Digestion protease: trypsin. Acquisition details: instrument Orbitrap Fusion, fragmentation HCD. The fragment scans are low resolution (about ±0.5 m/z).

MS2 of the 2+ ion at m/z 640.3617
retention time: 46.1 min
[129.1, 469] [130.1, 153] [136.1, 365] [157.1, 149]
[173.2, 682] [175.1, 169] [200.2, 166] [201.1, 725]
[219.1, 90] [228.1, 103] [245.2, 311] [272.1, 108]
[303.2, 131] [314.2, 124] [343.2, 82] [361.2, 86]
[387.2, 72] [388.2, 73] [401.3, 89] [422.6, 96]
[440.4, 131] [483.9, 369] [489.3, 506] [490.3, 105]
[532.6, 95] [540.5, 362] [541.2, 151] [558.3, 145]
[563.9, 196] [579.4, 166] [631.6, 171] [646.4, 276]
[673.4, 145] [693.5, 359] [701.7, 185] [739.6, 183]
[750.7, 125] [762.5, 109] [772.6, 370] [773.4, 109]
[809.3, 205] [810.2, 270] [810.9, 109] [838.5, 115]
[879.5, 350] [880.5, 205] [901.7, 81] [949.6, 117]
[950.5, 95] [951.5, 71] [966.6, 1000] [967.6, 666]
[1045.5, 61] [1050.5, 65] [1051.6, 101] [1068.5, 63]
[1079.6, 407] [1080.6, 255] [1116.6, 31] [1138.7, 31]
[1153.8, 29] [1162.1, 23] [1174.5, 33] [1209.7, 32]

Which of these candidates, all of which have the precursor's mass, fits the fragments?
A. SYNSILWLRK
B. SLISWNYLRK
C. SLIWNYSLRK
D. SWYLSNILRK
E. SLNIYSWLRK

Best fit: B

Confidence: secure, 99%
Peak assignments: 966.6 = y7 | 201.1 = b2 | 173.2 = a2 | 967.6 = y7 13C | 129.1 = y1-H2O | 1079.6 = y8 | 483.9 = y7++ | 136.1 = imm. Y | 540.5 = y8++ | 693.5 = y5 | 879.5 = y6 | 1080.6 = y8 13C | 880.5 = y6 13C | 631.6 = parent-H2O++ | 579.4 = y4 | 673.4 = a6 | 303.2 = y2 | 440.4 = y6++ | 314.2 = b3 | 949.6 = y7-NH3 or a8 | 401.3 = b4 | 1116.6 = b9-NH3